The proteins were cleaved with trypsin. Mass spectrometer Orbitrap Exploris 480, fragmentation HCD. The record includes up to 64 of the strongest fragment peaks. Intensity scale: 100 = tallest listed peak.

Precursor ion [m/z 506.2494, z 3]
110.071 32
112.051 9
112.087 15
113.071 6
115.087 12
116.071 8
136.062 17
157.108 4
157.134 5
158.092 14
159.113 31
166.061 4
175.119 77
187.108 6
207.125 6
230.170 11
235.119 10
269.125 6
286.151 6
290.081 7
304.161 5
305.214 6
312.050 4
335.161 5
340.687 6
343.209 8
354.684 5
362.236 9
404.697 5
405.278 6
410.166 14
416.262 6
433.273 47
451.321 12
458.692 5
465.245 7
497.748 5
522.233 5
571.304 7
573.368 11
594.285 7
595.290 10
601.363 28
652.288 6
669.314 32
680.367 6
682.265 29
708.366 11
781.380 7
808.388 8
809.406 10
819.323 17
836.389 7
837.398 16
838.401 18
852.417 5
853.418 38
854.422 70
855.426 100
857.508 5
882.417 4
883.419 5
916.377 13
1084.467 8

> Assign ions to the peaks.
175.12 y1 +R; 522.23 y4 +EMS; 682.27 y5 +C(cam); 819.32 y6 +H; 410.17 y6^2+; 916.38 y7 +P; 458.69 y7^2+; 1084.47 y9 +PA; 362.24 b1 +(tmtpro)-G; 433.27 b2 +A; 601.36 b4 +PA; 157.11 y1-H2O; 158.09 y1-NH3; 405.28 a2; 573.37 a4; 110.07 imm(H); 112.09 imm(R-NH3); 305.21 intact tag

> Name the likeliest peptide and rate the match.
(tmtpro)-GAPAPHC(cam)EMSR (prob. 99%)

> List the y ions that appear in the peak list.
y1, y4, y5, y6, y7 and y9.